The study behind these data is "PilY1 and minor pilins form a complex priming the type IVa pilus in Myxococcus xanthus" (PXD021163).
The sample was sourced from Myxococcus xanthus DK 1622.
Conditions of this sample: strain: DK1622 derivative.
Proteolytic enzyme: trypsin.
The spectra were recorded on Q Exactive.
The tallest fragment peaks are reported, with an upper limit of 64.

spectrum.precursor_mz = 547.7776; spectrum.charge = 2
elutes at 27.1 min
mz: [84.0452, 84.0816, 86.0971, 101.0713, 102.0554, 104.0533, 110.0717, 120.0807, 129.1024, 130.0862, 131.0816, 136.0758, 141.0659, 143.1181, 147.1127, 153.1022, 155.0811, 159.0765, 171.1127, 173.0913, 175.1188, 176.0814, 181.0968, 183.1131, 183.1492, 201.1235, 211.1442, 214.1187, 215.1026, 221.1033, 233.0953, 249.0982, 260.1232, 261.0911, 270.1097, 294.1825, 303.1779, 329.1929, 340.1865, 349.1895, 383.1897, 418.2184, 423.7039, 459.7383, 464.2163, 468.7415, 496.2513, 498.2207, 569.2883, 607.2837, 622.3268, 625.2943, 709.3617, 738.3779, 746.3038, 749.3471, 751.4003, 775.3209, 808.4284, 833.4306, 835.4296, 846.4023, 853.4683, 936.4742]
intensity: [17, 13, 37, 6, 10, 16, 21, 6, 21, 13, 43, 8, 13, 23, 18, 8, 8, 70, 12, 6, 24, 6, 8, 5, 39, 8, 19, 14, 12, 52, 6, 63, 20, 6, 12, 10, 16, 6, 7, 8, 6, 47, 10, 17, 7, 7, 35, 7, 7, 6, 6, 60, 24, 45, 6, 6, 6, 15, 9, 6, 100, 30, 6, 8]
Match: SATPLEGTYR
Assignment confidence: 0.99
Competing matches: none
Modifications: none | Mass error: +0.2 ppm | Intensity explained: 55% | Bonds covered: 6 of 9 | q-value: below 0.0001 | From protein: Glutathione hydrolase proenzyme (ggt, Q1DCI3) | Residues: 276-285 | Organism: Myxococcus xanthus | Residues whose order the peaks leave open: S1-A2, G7-Y9
Peak assignments:
mz,ion
175.1188,y1+
496.2513,y4+
625.2943,y5+
738.3779,y6+
835.4296,y7+
418.2184,y7++
936.4742,y8+
468.7415,y8++
159.0765,b2+
260.1232,b3+
607.2837,y5-H2O+
459.7383,y8-H2O++
141.0659,b2-H2O+
131.0816,a2+
155.0811,internal AT-H2O
173.0913,internal AT
183.1492,internal PL-CO
211.1442,internal PL
340.1865,internal PLE
84.0452,imm. E-H2O
86.0971,imm. L/I
102.0554,imm. E
136.0758,imm. Y